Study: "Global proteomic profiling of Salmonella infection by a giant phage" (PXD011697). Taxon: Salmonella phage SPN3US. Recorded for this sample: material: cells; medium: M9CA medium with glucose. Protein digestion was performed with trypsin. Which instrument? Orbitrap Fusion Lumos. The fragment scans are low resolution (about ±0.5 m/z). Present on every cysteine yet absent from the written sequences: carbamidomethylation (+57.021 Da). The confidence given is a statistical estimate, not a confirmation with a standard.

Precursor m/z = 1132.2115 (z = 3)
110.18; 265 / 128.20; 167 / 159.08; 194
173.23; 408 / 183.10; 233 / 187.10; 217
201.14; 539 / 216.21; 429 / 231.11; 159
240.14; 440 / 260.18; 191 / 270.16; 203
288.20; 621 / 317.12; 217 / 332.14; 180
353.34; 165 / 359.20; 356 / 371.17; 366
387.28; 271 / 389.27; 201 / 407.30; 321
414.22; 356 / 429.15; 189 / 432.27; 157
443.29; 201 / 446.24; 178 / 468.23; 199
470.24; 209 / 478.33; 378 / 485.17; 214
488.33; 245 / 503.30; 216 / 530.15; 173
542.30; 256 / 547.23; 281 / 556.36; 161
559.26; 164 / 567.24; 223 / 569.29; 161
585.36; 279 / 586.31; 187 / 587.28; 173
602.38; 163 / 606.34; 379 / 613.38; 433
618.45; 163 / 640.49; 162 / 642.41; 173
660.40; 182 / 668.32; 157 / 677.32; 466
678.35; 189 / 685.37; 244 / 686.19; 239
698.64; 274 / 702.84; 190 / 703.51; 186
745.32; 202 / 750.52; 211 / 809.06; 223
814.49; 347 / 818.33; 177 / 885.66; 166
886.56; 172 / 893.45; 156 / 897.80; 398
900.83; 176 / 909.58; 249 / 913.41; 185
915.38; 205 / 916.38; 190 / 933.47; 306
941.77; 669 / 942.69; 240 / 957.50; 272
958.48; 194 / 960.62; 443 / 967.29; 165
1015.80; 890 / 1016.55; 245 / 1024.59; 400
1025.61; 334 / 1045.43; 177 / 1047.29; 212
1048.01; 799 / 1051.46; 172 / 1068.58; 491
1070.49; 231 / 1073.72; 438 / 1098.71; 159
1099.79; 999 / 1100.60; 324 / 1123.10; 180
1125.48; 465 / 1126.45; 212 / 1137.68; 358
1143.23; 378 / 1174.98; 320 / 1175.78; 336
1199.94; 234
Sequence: VTGETNTDDLSPAPDAW[Dioxidation]SRPDIPLHAQAM[Oxidation]LK [moderate, 80%] or none of these [very low, 20%]
Fragment annotation:
260.18	y2
407.30	y3
478.33	y4
606.34	y5
677.32	y6
814.49	y7
1024.59	y9
1137.68	y10
941.77	y16(2+)
1048.01	y18(2+)
1174.98	y21(2+)
201.14	b2
387.28	b4
488.33	b5
602.38	b6
818.33	b8
933.47	b9
389.27	y3-18
660.40	y6-17
183.10	b2-18
470.24	b5-18
685.37	b7-18
915.38	b9-18
173.23	a2
110.18	imm. H
678.35	y6 isotope